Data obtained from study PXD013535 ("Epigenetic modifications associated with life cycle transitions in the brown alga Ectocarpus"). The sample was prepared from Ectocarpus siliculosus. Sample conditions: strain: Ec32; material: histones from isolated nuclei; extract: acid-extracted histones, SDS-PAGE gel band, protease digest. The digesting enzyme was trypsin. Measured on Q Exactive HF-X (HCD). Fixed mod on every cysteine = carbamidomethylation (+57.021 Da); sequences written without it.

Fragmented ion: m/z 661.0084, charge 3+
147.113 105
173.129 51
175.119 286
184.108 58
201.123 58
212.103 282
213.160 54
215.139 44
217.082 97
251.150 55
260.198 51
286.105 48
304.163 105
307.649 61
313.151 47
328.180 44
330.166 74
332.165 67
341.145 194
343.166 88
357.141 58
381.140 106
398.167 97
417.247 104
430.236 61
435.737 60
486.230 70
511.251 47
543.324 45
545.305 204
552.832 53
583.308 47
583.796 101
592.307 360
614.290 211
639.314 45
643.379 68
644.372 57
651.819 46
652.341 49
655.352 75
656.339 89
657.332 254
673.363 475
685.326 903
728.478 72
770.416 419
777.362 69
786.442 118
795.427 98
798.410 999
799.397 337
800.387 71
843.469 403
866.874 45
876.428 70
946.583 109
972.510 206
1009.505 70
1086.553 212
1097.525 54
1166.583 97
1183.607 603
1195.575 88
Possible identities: {"ERAEQALPNEGIQQLER": "99%"}
Modifications: none; Chemical formula: C82H137N27O30; Calculated monoisotopic mass: 1980.0025 Da; Error: +0.5 ppm; Share of listed intensity explained: 76%; Precursor neutral mass: 1980.003 Da; Order not fixed by the main ion series: E1-E4
Interpreted peaks: 175.12 is y1 | 304.16 is y2 | 417.25 is y3 | 545.31 is y4 | 673.36 is y5 | 786.44 is y6 | 843.47 is y7 | 972.51 is y8 | 1086.55 is y9 | 1183.61 is y10 | 592.31 is y10++ | 486.23 is b4 | 614.29 is b5 | 307.65 is b5++ | 685.33 is b6 | 343.17 is b6++ | 798.41 is b7 | 1009.51 is b9 | 1195.58 is b11 | 655.35 is y5-H2O | 656.34 is y5-NH3 | 328.18 is y5-H2O++ | 1166.58 is y10-NH3 | 583.80 is y10-NH3++ | 657.33 is a6 | 770.42 is a7 | 184.11 is internal-PN-CO | 212.10 is internal-PN | 341.15 is internal-PNE | 398.17 is internal-PNEG | 511.25 is internal-PNEGI | 639.31 is internal-PNEGIQ